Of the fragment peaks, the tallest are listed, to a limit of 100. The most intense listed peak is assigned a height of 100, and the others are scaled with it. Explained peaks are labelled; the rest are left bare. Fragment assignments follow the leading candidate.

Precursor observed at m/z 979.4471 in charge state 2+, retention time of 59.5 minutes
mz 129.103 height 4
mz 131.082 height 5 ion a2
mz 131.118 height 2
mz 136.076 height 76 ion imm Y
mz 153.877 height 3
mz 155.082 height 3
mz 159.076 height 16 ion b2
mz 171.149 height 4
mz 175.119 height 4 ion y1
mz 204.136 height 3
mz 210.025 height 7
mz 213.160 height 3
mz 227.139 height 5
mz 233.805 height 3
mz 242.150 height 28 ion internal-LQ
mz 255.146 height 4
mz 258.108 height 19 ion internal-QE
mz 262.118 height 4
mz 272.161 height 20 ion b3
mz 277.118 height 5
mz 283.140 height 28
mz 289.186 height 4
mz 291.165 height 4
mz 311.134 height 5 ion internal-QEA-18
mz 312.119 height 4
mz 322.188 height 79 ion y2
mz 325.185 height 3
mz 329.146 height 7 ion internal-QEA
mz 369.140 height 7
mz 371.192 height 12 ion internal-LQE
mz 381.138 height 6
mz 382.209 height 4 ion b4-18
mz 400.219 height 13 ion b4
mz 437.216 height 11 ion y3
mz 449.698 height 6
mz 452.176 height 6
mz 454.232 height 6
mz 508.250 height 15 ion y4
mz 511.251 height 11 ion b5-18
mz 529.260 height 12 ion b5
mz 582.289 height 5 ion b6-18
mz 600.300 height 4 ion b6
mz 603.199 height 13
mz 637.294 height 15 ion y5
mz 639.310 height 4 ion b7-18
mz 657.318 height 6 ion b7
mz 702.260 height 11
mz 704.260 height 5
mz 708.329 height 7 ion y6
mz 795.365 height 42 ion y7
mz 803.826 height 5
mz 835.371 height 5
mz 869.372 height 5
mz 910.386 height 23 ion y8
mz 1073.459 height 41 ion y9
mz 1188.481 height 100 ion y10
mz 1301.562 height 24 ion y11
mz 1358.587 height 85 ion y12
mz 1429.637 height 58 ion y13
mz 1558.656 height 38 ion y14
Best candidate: SALQEAGIDYDSAEADFR (very strong)
Formula: C83H124N22O33 | Explained intensity: 83% | Bond coverage: 16 of 17 | Observed mass: 1956.880 Da | Residues the ladder does not order: S1-A2

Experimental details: Protease: trypsin. Mass spectrometer: Q Exactive. Fragmentation method: HCD.